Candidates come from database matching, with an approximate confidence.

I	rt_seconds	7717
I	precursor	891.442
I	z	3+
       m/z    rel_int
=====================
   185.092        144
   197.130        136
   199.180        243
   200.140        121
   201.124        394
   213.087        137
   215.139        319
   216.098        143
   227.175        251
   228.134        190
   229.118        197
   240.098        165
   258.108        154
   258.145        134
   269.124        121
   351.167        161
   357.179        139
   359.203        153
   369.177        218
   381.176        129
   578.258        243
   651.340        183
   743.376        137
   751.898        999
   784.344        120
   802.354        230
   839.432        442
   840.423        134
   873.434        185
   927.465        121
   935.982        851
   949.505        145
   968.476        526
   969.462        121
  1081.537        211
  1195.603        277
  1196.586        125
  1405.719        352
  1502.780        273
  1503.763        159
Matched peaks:
y5: 651.34
y7 +ST: 839.43
y8 +E: 968.48
y9 +L: 1081.54
y10 +N: 1195.60
y12 +PL: 1405.72
y13 +P: 1502.78
y13(2+): 751.90
y17(2+): 935.98
b2 +EV: 229.12
b7: 802.35
y13-NH3(2+): 743.38
y17-NH3(2+): 927.47
b7-H2O: 784.34
a2: 201.12
int(PS): 185.09
int(LN-CO): 200.14
int(LN): 228.13
int(EQ-H2O): 240.10
int(EQ): 258.11
int(NLE): 357.18
int(PPSS): 369.18
Possible identities:
* EVSTEQQPPSSPPLNLESTYALER (90%)
Theoretical neutral mass: 2671.2977 Da; Taxon: Caenorhabditis elegans; Residues whose order the peaks leave open: E1-V2, S3-Q7, P8-S11, P13-L14, S18-T19, Y20-R24

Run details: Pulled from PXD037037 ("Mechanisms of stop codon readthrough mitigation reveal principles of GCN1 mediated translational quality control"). The study's record names Caenorhabditis elegans and Homo sapiens. Digested with trypsin. The peptide ions were fragmented by HCD; the mass spectrometer was Q Exactive HF.